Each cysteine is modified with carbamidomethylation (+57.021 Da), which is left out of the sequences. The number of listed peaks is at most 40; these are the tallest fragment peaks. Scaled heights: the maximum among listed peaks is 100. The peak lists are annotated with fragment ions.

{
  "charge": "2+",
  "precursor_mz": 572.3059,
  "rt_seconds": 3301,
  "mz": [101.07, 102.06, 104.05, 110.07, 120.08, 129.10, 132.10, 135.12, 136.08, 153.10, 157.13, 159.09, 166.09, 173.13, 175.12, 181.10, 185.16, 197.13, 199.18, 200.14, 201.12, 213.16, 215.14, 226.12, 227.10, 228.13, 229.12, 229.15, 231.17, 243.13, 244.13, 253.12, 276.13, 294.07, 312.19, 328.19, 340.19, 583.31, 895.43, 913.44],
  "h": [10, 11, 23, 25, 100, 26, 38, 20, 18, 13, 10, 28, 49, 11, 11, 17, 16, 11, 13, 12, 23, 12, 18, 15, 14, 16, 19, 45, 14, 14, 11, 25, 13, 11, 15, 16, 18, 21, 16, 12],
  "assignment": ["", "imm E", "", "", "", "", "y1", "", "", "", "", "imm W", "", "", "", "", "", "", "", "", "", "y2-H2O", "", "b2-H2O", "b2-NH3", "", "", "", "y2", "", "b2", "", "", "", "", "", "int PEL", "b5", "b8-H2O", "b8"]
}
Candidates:
1. KDPELWGSVL [80%]
2. other [20%]
Precursor neutral mass: 1142.597 Da

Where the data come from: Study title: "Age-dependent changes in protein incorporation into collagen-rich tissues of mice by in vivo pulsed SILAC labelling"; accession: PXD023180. The sample originates from Mus musculus. Sample details: treatment: pulsed SILAC heavy lysine diet. Peptides were generated by digestion with trypsin. Peptide fragmentation: HCD.